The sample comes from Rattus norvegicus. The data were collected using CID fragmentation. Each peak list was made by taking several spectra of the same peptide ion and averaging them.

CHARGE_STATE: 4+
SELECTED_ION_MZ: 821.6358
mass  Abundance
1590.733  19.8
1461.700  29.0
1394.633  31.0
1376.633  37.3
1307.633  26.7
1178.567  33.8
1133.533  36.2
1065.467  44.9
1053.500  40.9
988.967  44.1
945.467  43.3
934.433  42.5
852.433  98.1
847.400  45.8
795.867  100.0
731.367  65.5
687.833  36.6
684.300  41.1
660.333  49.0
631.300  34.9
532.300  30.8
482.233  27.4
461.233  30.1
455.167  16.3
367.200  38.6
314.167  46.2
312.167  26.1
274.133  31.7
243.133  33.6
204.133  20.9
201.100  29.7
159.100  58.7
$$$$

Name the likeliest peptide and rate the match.
#1 AELFAQSC(+57.02)SALESWLESLQAQLHSDDYGK - 99%

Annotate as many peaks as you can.
y2 (204.133), y3 (367.200), y4 (482.233), y6 (684.300), y8 (934.433), y10 (1133.533), y11^2+ (631.300), y12^2+ (687.833), y13 (1461.700), y13^2+ (731.367), y14 (1590.733), y14^2+ (795.867), y15^2+ (852.433), y16^2+ (945.467), y17^2+ (988.967), y18^2+ (1053.500), y24^2+ (1376.633), b3 (314.167), b4 (461.233), b5 (532.300), b6 (660.333), b10 (1065.467), b11 (1178.567), b12 (1307.633), b13 (1394.633), int. EL (243.133)

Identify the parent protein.
Spectrin beta chain, non-erythrocytic 2 (Sptbn2, Q9QWN8), residues 1385 to 1413.

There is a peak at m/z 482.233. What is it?
The ion y4 gives the peak at m/z 482.233; it corresponds to the last 4 residues (DYGK), charge 1+.